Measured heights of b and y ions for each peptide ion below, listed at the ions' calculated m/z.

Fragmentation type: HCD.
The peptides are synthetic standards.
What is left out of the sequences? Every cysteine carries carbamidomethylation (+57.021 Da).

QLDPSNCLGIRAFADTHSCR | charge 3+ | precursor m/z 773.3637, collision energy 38
175.119 / 55 (y1)
242.150 / 17 (b2)
422.182 / 9 (y3)
660.288 / 63 (y5)
695.836 / 8 (y12²⁺)
752.378 / 5 (y13²⁺)
775.315 / 6 (y6)
832.393 / 5 (y14²⁺)
846.352 / 8 (y7)
889.415 / 22 (y15²⁺)
932.931 / 29 (y16²⁺)
981.457 / 100 (y17²⁺)
1038.971 / 15 (y18²⁺)
1064.458 / 8 (y9)

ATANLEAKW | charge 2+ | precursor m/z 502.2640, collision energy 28
173.092 / 30 (b2)
205.097 / 100 (y1)
333.192 / 16 (y2)
358.172 / 8 (b4)
380.703 / 2 (y6²⁺)
400.219 / 5 (b8²⁺)
404.229 / 16 (y3)
416.222 / 4 (y7²⁺)
466.745 / 7 (y8²⁺)
471.256 / 9 (b5)
533.272 / 23 (y4)
600.299 / 5 (b6)
646.356 / 17 (y5)
671.336 / 6 (b7)
760.399 / 32 (y6)
799.431 / 12 (b8)
831.436 / 46 (y7)
932.484 / 5 (y8)

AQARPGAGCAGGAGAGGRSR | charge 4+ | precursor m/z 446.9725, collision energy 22
200.103 / 11 (b2)
214.124 / 1 (b4²⁺)
271.140 / 1 (b3)
282.483 / 1 (y10³⁺)
291.161 / 1 (b6²⁺)
302.170 / 1 (y6²⁺)
306.162 / 2 (y11³⁺)
326.680 / 1 (b7²⁺)
330.680 / 2 (y7²⁺)
355.191 / 3 (b8²⁺)
359.505 / 4 (y12³⁺)
366.199 / 1 (y8²⁺)
378.512 / 2 (y13³⁺)
394.710 / 6 (y9²⁺)
402.191 / 1 (y14³⁺)
423.220 / 39 (y10²⁺)
427.241 / 2 (b4)
435.206 / 10 (b9²⁺)
453.550 / 5 (y16³⁺)
458.739 / 30 (y11²⁺)
470.725 / 5 (b10²⁺)
499.235 / 1 (b11²⁺)
505.583 / 6 (y17³⁺)
527.746 / 1 (b12²⁺)
529.262 / 100 (y18³⁺)
538.754 / 5 (y12²⁺)
563.265 / 1 (b13²⁺)
567.265 / 4 (y13²⁺)
571.949 / 7 (y19³⁺)
581.315 / 1 (b6)
631.294 / 1 (y15²⁺)
652.353 / 3 (b7)
679.821 / 2 (y16²⁺)
709.374 / 3 (b8)
869.405 / 2 (b9)
940.442 / 1 (b10)

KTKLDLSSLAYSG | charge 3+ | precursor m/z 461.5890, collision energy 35
163.071 / 100 (y2)
230.150 / 4 (b2)
293.682 / 2 (b5²⁺)
326.135 / 4 (y3)
350.224 / 2 (b6²⁺)
393.740 / 2 (b7²⁺)
437.256 / 8 (b8²⁺)
493.798 / 6 (b9²⁺)
529.316 / 7 (b10²⁺)
586.356 / 6 (b5)
610.848 / 1 (b11²⁺)
786.472 / 4 (b7)
873.504 / 8 (b8)
986.588 / 4 (b9)
1057.625 / 13 (b10)

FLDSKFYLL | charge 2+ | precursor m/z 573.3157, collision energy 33
132.102 / 85 (y1)
245.186 / 50 (y2)
261.160 / 71 (b2)
376.187 / 18 (b3)
463.219 / 14 (b4)
555.318 / 7 (y4)
591.314 / 41 (b5)
683.413 / 23 (y5)
738.382 / 37 (b6)
770.445 / 35 (y6)
885.472 / 100 (y7)
901.445 / 67 (b7)
998.556 / 14 (y8)
1014.529 / 22 (b8)

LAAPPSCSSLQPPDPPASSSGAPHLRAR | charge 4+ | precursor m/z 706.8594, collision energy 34
175.119 / 3 (y1)
185.128 / 9 (b2)
246.156 / 1 (y2)
256.166 / 3 (b3)
353.218 / 1 (b4)
375.230 / 1 (y6²⁺)
436.237 / 2 (y13³⁺)
468.588 / 14 (y14³⁺)
482.775 / 1 (y9²⁺)
526.291 / 1 (y10²⁺)
537.303 / 1 (b6)
539.281 / 3 (y16³⁺)
569.807 / 1 (y11²⁺)
571.632 / 30 (y17³⁺)
605.326 / 1 (y12²⁺)
653.852 / 11 (y13²⁺)
697.334 / 2 (b7)
702.379 / 100 (y14²⁺)
759.892 / 2 (y15²⁺)
784.366 / 1 (b8)
808.419 / 6 (y16²⁺)
856.945 / 11 (y17²⁺)
857.091 / 1 (y25³⁺)
871.398 / 3 (b9)
984.482 / 2 (b10)
1112.541 / 3 (b11)

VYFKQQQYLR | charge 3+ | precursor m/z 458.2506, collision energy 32
175.119 / 21 (y1)
263.139 / 8 (b2)
288.203 / 10 (y2)
410.207 / 1 (b3)
418.225 / 1 (y6²⁺)
451.266 / 18 (y3)
482.272 / 46 (y7²⁺)
555.806 / 35 (y8²⁺)
579.325 / 20 (y4)
637.338 / 16 (y9²⁺)
707.383 / 43 (y5)
835.442 / 100 (y6)
963.537 / 22 (y7)
1110.605 / 3 (y8)